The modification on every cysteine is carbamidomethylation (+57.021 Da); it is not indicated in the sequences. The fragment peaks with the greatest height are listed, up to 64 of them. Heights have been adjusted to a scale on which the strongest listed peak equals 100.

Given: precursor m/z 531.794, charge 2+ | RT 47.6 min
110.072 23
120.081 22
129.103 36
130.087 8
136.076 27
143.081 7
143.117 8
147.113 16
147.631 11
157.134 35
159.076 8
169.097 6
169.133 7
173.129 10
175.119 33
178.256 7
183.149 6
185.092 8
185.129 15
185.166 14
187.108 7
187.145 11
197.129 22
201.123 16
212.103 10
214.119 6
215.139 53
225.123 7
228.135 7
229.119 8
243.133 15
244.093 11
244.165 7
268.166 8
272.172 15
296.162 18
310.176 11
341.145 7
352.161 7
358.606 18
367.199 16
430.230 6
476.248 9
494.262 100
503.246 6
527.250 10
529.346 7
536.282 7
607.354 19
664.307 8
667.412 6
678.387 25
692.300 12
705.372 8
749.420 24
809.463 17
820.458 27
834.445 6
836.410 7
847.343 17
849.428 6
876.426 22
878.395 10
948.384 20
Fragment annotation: y1 +K = 147.113, y2 +Y = 310.176, y4 +PS = 494.262, y6 +AI = 678.387, y7 +A = 749.420, y8 +A = 820.458, b2 +EL = 243.133, y1-H2O = 129.103, y1-NH3 = 130.087, y4-H2O = 476.248, b2-H2O = 225.123, b3-H2O = 296.162, b4-H2O = 367.199, a2 = 215.139, AAA internal = 214.119, imm(Y) = 136.076
Putative IDs:
#1 ELAAAIPSYK	99%
Chemical formula: C49H79N11O15 | Calculated mass: 1061.5757 Da | Matched intensity: 41% | Backbone bonds with an ion: 6 of 9 | Precursor neutral mass: 1061.573 Da

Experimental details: Sample organism: Moorella thermoacetica ATCC 39073. Conditions of this sample: strain: ATCC 39073. The digesting enzyme was trypsin. Instrument: Orbitrap Fusion Lumos; fragmentation: HCD.